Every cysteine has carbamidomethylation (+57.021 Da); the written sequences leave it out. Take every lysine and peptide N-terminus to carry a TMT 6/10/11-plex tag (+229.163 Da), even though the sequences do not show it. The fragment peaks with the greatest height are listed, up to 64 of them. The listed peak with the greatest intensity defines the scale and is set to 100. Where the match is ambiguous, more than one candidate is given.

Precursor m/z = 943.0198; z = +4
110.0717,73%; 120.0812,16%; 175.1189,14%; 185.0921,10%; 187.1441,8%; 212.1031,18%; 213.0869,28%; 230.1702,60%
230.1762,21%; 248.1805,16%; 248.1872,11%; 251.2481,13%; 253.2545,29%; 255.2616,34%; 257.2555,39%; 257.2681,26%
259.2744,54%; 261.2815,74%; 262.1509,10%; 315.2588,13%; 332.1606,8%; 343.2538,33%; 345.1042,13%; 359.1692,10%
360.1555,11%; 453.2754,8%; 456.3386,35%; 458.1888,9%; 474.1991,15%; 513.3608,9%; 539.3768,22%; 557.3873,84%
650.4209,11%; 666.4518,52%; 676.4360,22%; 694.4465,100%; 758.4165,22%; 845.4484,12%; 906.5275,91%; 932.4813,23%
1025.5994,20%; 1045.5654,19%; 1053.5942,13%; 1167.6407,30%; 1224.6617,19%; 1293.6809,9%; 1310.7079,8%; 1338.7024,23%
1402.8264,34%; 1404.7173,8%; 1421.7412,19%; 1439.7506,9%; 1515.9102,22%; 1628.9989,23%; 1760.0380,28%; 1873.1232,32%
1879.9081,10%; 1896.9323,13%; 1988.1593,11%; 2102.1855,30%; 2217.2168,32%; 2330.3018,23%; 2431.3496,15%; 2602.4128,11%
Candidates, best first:
1. IITHPN[Deamidated]FNGNTLDNDIMLIKLSSPATLNSR, 80%
2. IITHPNFN[Deamidated]GNTLDNDIMLIKLSSPATLNSR, 15%
Positional isomers that this scan does not fully resolve.
Neutral mass: 3768.050 Da
Peak labels (first sequence):
110.0717,73% [immonium H]; 120.0812,16% [immonium F]; 175.1189,14% [y1]; 185.0921,10% [internal SP]; 187.1441,8% [unassigned]; 212.1031,18% [unassigned]; 213.0869,28% [internal PN[Deamidated]]; 230.1702,60% [tag ion]
230.1762,21% [unassigned]; 248.1805,16% [unassigned]; 248.1872,11% [unassigned]; 251.2481,13% [unassigned]; 253.2545,29% [unassigned]; 255.2616,34% [unassigned]; 257.2555,39% [unassigned]; 257.2681,26% [unassigned]
259.2744,54% [unassigned]; 261.2815,74% [unassigned]; 262.1509,10% [y2]; 315.2588,13% [a1]; 332.1606,8% [unassigned]; 343.2538,33% [b1]; 345.1042,13% [internal DND]; 359.1692,10% [y3-NH3]
360.1555,11% [internal PN[Deamidated]F]; 453.2754,8% [unassigned]; 456.3386,35% [b2]; 458.1888,9% [internal LDND]; 474.1991,15% [internal PN[Deamidated]FN]; 513.3608,9% [unassigned]; 539.3768,22% [b3-H2O]; 557.3873,84% [b3]
650.4209,11% [unassigned]; 666.4518,52% [a4]; 676.4360,22% [b4-H2O]; 694.4465,100% [b4]; 758.4165,22% [y7]; 845.4484,12% [y8]; 906.5275,91% [b6]; 932.4813,23% [y9]
1025.5994,20% [a7]; 1045.5654,19% [y10]; 1053.5942,13% [b7]; 1167.6407,30% [b8]; 1224.6617,19% [b9]; 1293.6809,9% [unassigned]; 1310.7079,8% [a10]; 1338.7024,23% [b10]
1402.8264,34% [y11]; 1404.7173,8% [unassigned]; 1421.7412,19% [b11-H2O]; 1439.7506,9% [b11]; 1515.9102,22% [y12]; 1628.9989,23% [y13]; 1760.0380,28% [y14]; 1873.1232,32% [y15]
1879.9081,10% [b15-NH3]; 1896.9323,13% [b15]; 1988.1593,11% [y16]; 2102.1855,30% [y17]; 2217.2168,32% [y18]; 2330.3018,23% [y19]; 2431.3496,15% [y20]; 2602.4128,11% [y22]

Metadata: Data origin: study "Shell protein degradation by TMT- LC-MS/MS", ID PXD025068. The biological source of the sample is Spondylus gaederopus. Recorded for this sample: material: shell powder; extract: intracrystalline proteins, acid-soluble and acid-insoluble matrix combined; treatment: artificial ageing by heating at 110 °C; tmt channels: heating times 0, 1, 2, 4, 8, 16, 24, 48, 96, 240 h plus blank. Digestion protease: trypsin. The peptides were measured on Q Exactive HF.